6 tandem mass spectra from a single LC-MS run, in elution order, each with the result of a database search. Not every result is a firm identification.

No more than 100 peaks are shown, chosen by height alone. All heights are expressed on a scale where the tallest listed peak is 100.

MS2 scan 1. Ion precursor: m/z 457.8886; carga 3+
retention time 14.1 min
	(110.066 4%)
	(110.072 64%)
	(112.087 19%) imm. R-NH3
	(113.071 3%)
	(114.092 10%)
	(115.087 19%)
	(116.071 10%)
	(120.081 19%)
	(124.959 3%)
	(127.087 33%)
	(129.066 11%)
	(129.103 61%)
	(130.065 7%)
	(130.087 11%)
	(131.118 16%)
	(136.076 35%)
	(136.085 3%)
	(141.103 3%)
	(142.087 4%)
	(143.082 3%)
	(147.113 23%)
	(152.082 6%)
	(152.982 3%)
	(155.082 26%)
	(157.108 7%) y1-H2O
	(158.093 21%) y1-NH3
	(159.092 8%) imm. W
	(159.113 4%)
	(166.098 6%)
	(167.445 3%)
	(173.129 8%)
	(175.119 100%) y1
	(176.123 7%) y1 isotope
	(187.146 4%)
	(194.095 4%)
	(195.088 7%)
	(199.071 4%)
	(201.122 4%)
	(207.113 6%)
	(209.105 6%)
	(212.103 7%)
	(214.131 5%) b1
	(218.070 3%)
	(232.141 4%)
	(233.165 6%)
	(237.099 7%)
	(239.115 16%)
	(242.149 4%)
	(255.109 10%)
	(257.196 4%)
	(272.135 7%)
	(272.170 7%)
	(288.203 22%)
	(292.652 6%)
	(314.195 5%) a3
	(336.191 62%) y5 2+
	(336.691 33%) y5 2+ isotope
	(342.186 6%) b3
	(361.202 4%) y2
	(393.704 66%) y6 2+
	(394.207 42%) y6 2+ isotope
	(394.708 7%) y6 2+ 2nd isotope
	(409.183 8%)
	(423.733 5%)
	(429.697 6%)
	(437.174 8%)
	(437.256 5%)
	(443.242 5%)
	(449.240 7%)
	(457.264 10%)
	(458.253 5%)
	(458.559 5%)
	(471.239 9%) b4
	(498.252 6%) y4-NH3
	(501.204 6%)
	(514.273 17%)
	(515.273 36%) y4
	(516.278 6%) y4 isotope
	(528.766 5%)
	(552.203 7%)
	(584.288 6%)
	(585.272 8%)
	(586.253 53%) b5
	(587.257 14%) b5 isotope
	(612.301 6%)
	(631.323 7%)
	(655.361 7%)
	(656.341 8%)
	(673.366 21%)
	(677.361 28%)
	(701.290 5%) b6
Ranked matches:
1) [+57.0215]-RGAEDDRGPWR, probability 60%

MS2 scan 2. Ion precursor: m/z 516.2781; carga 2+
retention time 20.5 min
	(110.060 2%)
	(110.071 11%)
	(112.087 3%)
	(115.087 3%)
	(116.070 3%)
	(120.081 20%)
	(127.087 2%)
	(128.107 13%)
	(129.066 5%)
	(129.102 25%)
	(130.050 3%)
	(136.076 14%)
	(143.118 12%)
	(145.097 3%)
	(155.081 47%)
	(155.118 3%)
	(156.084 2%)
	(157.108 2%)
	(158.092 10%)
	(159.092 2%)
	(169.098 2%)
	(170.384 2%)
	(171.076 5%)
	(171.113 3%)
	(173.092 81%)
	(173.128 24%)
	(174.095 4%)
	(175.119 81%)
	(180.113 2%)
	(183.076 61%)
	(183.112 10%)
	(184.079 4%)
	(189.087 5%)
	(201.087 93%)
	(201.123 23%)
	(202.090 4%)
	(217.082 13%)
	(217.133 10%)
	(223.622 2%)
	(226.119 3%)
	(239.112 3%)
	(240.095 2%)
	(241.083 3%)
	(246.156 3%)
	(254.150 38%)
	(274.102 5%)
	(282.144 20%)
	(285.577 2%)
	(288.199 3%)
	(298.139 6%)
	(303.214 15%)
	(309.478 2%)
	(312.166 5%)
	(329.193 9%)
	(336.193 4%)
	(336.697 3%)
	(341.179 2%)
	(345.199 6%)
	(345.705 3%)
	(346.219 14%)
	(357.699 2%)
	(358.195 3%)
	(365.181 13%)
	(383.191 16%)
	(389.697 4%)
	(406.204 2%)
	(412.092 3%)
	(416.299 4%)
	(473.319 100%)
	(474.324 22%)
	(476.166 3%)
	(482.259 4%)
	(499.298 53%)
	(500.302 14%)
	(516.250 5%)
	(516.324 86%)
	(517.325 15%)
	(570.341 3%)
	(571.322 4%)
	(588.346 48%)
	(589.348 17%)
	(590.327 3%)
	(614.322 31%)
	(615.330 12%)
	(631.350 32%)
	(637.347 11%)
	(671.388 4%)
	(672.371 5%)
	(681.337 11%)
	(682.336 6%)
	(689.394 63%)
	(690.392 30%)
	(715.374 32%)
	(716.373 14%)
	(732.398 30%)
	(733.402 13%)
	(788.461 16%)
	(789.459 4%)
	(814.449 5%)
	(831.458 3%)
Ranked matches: no peptide assigned

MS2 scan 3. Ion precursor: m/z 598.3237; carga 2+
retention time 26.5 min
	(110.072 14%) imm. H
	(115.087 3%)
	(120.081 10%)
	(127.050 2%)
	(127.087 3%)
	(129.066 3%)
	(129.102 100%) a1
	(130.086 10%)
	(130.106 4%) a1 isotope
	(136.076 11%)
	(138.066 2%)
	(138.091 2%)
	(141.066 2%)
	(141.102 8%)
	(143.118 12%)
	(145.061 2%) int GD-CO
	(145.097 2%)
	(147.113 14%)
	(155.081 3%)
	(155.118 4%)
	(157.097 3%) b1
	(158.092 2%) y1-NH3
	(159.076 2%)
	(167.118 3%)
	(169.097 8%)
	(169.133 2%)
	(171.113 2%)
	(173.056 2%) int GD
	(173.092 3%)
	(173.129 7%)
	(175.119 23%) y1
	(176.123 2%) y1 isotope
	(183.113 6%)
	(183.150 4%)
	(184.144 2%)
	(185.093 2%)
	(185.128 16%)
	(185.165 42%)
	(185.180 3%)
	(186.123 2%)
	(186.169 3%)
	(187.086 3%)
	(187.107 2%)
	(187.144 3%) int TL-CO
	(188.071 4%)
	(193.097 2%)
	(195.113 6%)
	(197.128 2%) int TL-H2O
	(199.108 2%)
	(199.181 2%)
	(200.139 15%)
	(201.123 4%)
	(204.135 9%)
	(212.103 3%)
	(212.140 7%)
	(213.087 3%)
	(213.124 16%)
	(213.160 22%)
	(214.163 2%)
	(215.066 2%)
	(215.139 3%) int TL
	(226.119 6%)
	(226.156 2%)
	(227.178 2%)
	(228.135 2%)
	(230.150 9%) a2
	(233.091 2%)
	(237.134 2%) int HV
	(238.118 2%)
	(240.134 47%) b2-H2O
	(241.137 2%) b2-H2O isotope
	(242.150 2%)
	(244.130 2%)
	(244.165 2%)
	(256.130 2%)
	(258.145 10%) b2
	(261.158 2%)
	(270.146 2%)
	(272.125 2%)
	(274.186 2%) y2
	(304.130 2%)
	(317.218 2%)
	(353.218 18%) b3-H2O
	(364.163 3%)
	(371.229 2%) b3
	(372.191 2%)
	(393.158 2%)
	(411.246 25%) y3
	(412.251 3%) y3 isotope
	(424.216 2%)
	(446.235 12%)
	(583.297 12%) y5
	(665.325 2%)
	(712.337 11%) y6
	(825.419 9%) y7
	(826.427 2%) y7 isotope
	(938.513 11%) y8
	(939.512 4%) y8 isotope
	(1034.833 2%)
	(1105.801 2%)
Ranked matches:
1) [+57.0215]-VTLLEGDHVR, probability 85%
Elemental formula: C51H86N16O17 | Precursor error: -2.4 ppm | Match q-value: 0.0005 | Protein match: Cold shock domain-containing protein E1 (CSDE1, O75534)

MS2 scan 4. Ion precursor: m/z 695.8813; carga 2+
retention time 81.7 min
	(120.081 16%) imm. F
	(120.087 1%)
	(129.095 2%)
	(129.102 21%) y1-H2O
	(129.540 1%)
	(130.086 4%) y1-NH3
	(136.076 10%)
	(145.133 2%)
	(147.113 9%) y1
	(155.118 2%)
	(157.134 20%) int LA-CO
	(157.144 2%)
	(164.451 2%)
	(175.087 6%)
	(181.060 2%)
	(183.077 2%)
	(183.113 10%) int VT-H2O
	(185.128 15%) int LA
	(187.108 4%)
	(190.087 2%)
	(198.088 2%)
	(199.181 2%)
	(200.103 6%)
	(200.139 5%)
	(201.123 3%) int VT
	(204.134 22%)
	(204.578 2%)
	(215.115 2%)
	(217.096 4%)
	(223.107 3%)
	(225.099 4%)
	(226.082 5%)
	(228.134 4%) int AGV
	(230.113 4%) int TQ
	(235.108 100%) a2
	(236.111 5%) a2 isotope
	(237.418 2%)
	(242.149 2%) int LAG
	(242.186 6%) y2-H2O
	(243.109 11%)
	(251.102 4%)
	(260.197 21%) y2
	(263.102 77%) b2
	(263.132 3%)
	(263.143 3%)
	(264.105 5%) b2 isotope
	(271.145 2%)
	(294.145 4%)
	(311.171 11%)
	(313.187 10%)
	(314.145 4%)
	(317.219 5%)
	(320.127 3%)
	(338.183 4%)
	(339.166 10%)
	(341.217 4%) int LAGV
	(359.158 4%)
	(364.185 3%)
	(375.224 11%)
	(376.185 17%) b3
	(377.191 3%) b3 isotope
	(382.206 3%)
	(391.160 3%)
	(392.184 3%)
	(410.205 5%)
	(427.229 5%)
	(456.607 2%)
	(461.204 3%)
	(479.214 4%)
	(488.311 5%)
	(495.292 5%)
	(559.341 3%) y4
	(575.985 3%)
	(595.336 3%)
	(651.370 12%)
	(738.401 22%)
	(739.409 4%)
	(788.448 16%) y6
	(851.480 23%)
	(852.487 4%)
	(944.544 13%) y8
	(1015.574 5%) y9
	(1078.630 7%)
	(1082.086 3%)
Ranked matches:
1) DFLAGVTQE[+57.0215]LIK, probability 70%

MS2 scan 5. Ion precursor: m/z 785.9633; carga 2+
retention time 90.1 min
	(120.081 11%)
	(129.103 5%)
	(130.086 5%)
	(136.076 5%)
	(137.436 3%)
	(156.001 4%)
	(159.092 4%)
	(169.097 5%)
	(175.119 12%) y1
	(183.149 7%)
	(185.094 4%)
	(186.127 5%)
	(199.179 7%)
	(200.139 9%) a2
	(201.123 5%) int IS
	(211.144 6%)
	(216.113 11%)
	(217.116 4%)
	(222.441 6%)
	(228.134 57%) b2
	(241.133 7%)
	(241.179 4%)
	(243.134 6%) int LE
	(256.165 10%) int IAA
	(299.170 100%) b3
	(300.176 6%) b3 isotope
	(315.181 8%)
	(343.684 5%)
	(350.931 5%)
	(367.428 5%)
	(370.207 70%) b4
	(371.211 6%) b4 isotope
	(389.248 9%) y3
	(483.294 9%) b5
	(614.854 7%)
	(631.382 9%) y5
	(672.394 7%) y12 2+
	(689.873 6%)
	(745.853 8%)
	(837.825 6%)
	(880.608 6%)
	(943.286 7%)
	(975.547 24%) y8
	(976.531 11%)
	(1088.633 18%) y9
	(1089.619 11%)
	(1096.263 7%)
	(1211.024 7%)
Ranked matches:
1) [+43.0058]-AIAALISEKLETLR, probability 85%
Elemental formula: C69H123N19O22 | Precursor error: +1.9 ppm | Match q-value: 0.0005 | Protein match: DnaJ homolog subfamily C member 10 (DNAJC10, Q8IXB1)

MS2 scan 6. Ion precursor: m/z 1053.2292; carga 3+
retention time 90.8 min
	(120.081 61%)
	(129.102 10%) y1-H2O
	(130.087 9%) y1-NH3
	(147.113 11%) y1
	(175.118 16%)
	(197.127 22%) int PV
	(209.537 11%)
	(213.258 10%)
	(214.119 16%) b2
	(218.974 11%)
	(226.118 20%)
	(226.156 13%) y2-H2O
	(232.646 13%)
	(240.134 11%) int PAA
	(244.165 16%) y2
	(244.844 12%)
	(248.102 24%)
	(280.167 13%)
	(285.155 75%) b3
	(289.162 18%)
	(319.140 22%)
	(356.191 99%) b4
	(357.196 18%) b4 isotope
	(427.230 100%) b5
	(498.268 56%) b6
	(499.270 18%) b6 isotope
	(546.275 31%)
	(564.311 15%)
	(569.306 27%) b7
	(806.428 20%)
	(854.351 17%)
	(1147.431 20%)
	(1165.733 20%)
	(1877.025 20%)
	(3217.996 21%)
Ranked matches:
1) [+43.0058]-AVAAAAAAAVTPAAIAAATTTLAQEEPVAAPEPK, probability 40%

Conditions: The sample comes from Homo sapiens. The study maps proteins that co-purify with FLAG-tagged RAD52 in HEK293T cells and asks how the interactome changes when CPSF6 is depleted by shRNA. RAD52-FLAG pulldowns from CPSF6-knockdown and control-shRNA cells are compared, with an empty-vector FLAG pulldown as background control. Experimental condition: strain: HEK293T; material: cells; genotype: control shRNA; treatment: RAD52-FLAG bait; extract: anti-FLAG immunoprecipitation. Enzyme: trypsin. Acquisition details: instrument Q Exactive, fragmentation HCD.